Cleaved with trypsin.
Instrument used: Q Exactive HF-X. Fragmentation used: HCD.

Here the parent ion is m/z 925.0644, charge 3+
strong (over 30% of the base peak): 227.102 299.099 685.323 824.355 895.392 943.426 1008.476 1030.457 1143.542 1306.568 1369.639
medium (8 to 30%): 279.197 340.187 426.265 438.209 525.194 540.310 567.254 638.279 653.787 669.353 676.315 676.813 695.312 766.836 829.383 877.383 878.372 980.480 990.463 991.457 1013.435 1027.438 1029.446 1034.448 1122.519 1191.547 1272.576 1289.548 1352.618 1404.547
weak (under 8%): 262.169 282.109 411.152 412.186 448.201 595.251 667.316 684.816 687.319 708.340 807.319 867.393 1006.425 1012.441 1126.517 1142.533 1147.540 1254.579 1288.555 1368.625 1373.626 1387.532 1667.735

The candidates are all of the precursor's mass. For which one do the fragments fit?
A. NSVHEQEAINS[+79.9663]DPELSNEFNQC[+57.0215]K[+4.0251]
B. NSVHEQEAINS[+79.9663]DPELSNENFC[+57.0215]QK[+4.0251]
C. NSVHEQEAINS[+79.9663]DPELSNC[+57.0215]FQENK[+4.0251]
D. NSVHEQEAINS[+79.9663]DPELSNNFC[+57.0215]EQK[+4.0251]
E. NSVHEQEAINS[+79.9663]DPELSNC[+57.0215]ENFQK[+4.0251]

E - NSVHEQEAINS[+79.9663]DPELSNC[+57.0215]ENFQK[+4.0251]. b and y ions matched to peaks: 16 for A, 17 for B, 17 for C, 17 for D and 20 for E.

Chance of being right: 99%
Peak assignments: 227.102 = PE internal | 262.169 = y2-NH3 | 279.197 = y2 | 340.187 = PEL internal | 426.265 = y3 | 438.209 = b4 | 448.201 = b8++ | 540.310 = y4 | 567.254 = b5 | 653.787 = b12-H3PO4++ | 667.316 = a6 | 669.353 = y5 | 676.315 = y11-H2O++ | 676.813 = y11-NH3++ | 685.323 = y11++ | 695.312 = b6 | 766.836 = b14-H3PO4++ | 824.355 = b7 | 829.383 = y6 | 867.393 = a8 | 877.383 = b8-H2O | 878.372 = b8-NH3 | 895.392 = b8 | 943.426 = y7 | 980.480 = a9 | 990.463 = b9-H2O | 991.457 = b9-NH3 | 1008.476 = b9 | 1012.441 = y8-H2O | 1013.435 = y8-NH3 | 1030.457 = y8 | 1122.519 = b10 | 1126.517 = y9-NH3 | 1143.542 = y9 | 1191.547 = b11-H3PO4 | 1254.579 = y10-H2O | 1272.576 = y10 | 1306.568 = b12-H3PO4 | 1352.618 = y11-NH3 | 1369.639 = y11 | 1404.547 = b12 | 1667.735 = y14-H3PO4